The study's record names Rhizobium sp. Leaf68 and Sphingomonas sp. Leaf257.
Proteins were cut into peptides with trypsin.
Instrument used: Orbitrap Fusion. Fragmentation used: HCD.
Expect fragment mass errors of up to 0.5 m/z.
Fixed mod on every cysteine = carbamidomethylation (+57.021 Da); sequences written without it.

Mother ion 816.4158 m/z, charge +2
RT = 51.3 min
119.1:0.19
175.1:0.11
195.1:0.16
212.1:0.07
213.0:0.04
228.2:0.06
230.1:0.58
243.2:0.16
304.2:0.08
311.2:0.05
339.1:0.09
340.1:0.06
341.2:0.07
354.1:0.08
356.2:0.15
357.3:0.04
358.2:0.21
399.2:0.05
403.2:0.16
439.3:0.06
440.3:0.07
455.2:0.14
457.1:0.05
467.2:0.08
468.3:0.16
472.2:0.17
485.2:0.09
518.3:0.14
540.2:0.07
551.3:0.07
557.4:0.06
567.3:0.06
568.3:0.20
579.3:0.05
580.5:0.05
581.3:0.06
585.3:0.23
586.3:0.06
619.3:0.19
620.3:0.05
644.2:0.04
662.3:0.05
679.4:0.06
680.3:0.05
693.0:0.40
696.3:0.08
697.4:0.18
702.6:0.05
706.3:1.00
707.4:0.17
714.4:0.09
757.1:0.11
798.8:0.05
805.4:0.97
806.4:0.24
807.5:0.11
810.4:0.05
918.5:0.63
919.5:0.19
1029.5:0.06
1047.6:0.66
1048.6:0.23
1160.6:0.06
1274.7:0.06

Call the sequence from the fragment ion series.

The precursor appears at m/z 816.4158 with charge 2+; its neutral mass is 1630.817 Da.

In the y series, reading runs from the C-terminus and begins at water plus a proton (19.018):
y1 175.1: +156.1 = R
y2 304.2: +129.1 = E
y3 403.2: +99.0 = V
y4 518.3: +115.1 = D
y5 619.3: +101.0 = T
y6 706.3: +87.0 = S
y7 805.4: +99.1 = V
y8 918.5: +113.1 = L/I
y9 1047.6: +129.1 = E
y10 1160.6: +113.0 = L/I
y11 1274.7: +114.1 = N
The whole peptide (MH+) lies 357.1 above the last y ion, matching a stretch that the mass alone does not identify

The b series is read from the N-terminus and starts from a proton (1.007):
b2 230.1: +229.1 = a gap (could be D + N, or K/Q + T, in either order)
b3 358.2: +128.1 = K/Q
b4 472.2: +114.0 = N
b5 585.3: +113.1 = L/I
b6 714.4: +129.1 = E

The steps fix (229.1 Da)(K/Q)NLELVSTDVER, where a mass stands for residues that they leave open. L is written for L/I.

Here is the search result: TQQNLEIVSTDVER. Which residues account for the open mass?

- TQ: calculated 229.106, observed 229.1
Whole peptide: calculated 1630.816 Da, measured 1630.817.

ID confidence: 99%
Assigned peaks: 175.1 (y1) | 212.1 (b2-H2O) | 230.1 (b2) | 304.2 (y2) | 341.2 (b3-NH3) | 358.2 (b3) | 403.2 (y3) | 455.2 (b4-NH3) | 472.2 (b4) | 518.3 (y4) | 557.4 (a5) | 567.3 (b5-H2O) | 568.3 (b5-NH3) | 585.3 (b5) | 586.3 (b5 13C) | 619.3 (y5) | 620.3 (y5 13C) | 693.0 (y12-H2O++) | 696.3 (b6-H2O) | 697.4 (b6-NH3) | 706.3 (y6) | 707.4 (y6 13C) | 714.4 (b6) | 757.1 (y13-H2O++) | 805.4 (y7) | 806.4 (y7 13C) | 810.4 (b7-NH3) | 918.5 (y8) | 919.5 (y8 13C) | 1029.5 (y9-H2O) | 1047.6 (y9) | 1048.6 (y9 13C) | 1160.6 (y10) | 1274.7 (y11)